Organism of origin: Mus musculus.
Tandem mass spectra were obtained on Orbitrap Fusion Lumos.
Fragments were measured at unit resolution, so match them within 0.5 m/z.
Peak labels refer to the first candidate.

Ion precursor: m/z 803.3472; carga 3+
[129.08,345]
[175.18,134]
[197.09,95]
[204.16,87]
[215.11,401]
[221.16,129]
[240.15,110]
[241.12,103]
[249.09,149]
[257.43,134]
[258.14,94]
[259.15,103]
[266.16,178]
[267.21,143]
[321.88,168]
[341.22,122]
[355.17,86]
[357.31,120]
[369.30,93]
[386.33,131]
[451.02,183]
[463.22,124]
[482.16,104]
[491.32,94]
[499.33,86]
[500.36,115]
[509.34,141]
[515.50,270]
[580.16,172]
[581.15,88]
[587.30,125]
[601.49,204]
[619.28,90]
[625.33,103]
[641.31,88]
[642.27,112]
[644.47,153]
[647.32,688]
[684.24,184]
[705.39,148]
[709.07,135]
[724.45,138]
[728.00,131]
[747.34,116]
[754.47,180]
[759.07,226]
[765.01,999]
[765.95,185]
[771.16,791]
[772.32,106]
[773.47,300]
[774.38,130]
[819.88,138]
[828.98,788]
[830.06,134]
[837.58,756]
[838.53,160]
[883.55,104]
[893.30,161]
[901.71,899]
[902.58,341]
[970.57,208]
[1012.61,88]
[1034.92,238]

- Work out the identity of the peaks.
  y1: 175.18
b4: 509.34
b10^2: 641.31
y3-H3PO4: 357.31
y5-H3PO4: 642.27
y10-H3PO4^2: 644.47
y12-H3PO4^2: 773.47
y13-H3PO4^2: 837.58
y14-H3PO4^2: 901.71
b4-H2O: 491.32
b5-H2O: 619.28
b6-H2O: 747.34
a2: 215.11
prec-H3PO4^3: 771.16

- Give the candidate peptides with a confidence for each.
  ELEHKQEEEEEEEERLS(+79.97)R
Conf.: 0.98
Other candidates: none in contention

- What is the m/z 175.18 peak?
  Peak at m/z 175.18, assigned y1: the last residue (R), charge 1+.

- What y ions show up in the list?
  y1.

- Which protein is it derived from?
  Chromogranin-A (Chga, P26339), residues 334 to 351.